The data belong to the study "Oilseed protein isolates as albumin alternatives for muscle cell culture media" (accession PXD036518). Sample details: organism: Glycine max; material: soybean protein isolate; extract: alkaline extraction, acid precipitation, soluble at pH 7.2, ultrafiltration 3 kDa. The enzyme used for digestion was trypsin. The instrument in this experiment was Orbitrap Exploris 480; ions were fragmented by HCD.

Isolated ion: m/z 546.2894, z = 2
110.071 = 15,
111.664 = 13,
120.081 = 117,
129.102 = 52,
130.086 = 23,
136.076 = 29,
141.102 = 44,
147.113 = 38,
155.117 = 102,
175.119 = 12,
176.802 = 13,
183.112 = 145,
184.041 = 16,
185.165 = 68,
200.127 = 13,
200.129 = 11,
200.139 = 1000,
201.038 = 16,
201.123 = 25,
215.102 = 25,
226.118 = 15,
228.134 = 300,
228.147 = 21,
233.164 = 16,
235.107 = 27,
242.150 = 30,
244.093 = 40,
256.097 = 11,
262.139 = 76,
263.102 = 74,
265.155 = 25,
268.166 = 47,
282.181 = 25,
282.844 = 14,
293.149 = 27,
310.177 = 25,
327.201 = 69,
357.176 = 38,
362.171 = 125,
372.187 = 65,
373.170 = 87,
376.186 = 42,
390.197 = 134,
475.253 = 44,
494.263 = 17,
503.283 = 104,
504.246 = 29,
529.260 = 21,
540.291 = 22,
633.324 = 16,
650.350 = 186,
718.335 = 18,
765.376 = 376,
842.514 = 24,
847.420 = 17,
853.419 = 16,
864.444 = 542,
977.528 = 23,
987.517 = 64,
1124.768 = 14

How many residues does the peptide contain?
Residue count: 9.

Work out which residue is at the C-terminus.
That is lysine (K).

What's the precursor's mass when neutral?
The expression (m/z − 1.00728) × 2 evaluates to 1090.564 Da.

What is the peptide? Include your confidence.
NLVDFLQDK (0.99)

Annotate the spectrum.
120.081: imm F | 129.102: y1-H2O | 130.086: y1-NH3 | 147.113: y1 | 200.139: a2 | 215.102: internal VD | 228.134: b2 | 235.107: internal DF-CO | 242.150: internal LQ | 244.093: internal QD | 262.139: y2 | 263.102: internal DF | 310.177: b3-NH3 | 327.201: b3 | 357.176: internal LQD | 362.171: internal VDF | 372.187: y3-H2O | 373.170: y3-NH3 | 376.186: internal DFL | 390.197: y3 | 475.253: internal LVDF | 503.283: y4 | 504.246: internal DFLQ | 633.324: y5-NH3 | 650.350: y5 | 765.376: y6 | 847.420: y7-NH3 | 864.444: y7 | 977.528: y8

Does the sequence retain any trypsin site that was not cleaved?
None.

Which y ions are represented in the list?
y1, y2, y3, y4, y5, y6, y7 and y8.

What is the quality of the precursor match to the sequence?
The error is -1.5 ppm, given a calculated m/z of 546.2902.

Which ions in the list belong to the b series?
b2 and b3.